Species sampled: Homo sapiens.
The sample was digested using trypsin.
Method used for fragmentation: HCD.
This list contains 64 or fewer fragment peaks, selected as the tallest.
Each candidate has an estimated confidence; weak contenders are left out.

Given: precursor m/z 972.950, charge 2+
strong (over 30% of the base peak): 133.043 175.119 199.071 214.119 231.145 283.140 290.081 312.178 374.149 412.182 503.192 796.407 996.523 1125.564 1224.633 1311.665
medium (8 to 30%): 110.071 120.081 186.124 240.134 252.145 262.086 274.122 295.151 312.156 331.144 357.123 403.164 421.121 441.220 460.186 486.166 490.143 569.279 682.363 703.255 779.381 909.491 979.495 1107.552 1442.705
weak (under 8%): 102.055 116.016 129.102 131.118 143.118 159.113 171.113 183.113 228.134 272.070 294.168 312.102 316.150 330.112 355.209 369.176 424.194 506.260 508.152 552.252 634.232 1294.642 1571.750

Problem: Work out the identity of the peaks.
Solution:
102.055	E immonium
110.071	H immonium
133.043	C(cam) immonium
175.119	y_1
186.124	a_2
214.119	b_2
228.134	int. LN
262.086	int. C(+57.02)E-CO
272.070	int. C(+57.02)E-H2O
274.122	int. LC(+57.02)
290.081	int. C(+57.02)E
294.168	y_2-H2O
295.151	y_2-NH3
312.178	y_2
316.150	int. SVE
374.149	b_3
403.164	int. LC(+57.02)E
421.121	int. C(+57.02)EM
424.194	y_3-NH3
441.220	y_3
503.192	b_4
508.152	int. C(+57.02)EMS
552.252	y_4-NH3
569.279	y_4
634.232	b_5
682.363	y_5
703.255	b_6-H2O
779.381	y_6-NH3
796.407	y_6
909.491	y_7
979.495	y_8-NH3
996.523	y_8
1107.552	y_9-H2O
1125.564	y_9
1224.633	y_10
1294.642	y_11-NH3
1311.665	y_11
1442.705	y_12
1571.750	y_13

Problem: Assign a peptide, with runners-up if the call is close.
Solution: (+43.01)-GLC(+57.02)EMSVESLNLQEHR
Estimated probability: 0.99